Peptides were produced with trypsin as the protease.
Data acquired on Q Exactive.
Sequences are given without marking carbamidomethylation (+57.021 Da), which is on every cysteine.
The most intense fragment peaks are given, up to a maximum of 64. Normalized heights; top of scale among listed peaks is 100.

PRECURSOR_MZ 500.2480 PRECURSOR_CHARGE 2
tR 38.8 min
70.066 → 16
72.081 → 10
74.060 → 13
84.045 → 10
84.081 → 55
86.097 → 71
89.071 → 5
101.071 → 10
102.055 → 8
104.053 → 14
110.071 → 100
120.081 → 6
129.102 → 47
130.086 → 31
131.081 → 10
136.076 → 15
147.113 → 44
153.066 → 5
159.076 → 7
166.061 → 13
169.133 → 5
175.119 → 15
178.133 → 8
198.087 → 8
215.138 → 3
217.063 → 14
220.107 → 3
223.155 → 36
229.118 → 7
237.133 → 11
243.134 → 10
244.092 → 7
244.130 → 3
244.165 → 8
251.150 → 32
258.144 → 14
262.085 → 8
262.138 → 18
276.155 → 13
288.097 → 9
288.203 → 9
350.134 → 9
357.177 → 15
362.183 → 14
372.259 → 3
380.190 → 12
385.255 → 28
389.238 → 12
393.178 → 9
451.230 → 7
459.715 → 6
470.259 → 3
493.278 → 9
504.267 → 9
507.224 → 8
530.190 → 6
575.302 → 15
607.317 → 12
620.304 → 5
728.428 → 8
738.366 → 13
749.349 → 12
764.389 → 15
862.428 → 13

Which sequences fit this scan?
HLEINMDK
Match confidence: confident

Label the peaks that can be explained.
{"110.071": "H immonium", "86.097": "L/I immonium", "84.081": "K-NH3 immonium", "129.102": "y1-H2O", "147.113": "y1", "223.155": "a2", "251.150": "b2", "130.086": "y1-NH3", "262.138": "y2", "357.177": "int EIN", "362.183": "b3-H2O", "104.053": "M immonium", "738.366": "b6", "862.428": "y7", "607.317": "b5", "749.349": "y6", "380.190": "b3", "243.134": "int LE", "84.045": "E-H2O immonium", "493.278": "b4", "393.178": "y3", "102.055": "E immonium", "507.224": "y4", "620.304": "y5", "244.130": "y2-H2O", "470.259": "int LEIN", "215.138": "int LE-CO"}

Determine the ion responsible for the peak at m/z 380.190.
At m/z 380.190: b3, corresponding to the first 3 residues (HLE), charge 1+.